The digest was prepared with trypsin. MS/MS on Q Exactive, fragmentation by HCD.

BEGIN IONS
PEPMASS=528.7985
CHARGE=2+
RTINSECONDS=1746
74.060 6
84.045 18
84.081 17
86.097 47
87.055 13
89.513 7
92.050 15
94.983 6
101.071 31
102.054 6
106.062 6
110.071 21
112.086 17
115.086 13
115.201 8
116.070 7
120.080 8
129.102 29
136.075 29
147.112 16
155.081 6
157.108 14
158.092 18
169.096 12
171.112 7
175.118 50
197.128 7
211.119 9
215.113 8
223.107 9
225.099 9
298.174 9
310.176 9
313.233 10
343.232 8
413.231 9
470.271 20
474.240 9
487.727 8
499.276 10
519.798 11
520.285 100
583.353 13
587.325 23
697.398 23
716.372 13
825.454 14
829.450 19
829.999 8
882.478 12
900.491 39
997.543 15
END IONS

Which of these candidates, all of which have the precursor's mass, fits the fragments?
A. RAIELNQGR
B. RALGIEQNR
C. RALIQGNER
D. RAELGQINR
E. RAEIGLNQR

A, sequence RAIELNQGR.

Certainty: secure
Ion assignments: y1 (175.118); y4 (474.240); y5 (587.325); y6 (716.372); y7 (829.450); y8 (900.491); b4 (470.271); b5 (583.353); b6 (697.398); b7 (825.454); b7++ (413.231); b8 (882.478); y1-H2O (157.108); y1-NH3 (158.092); y2-NH3 (215.113); b2-NH3 (211.119); a3 (313.233); p-H2O++ (519.798); p-NH3++ (520.285); imm. E-H2O (84.045); imm. L/I (86.097); imm. N (87.055); imm. Q (101.071); imm. E (102.054); imm. R-NH3 (112.086)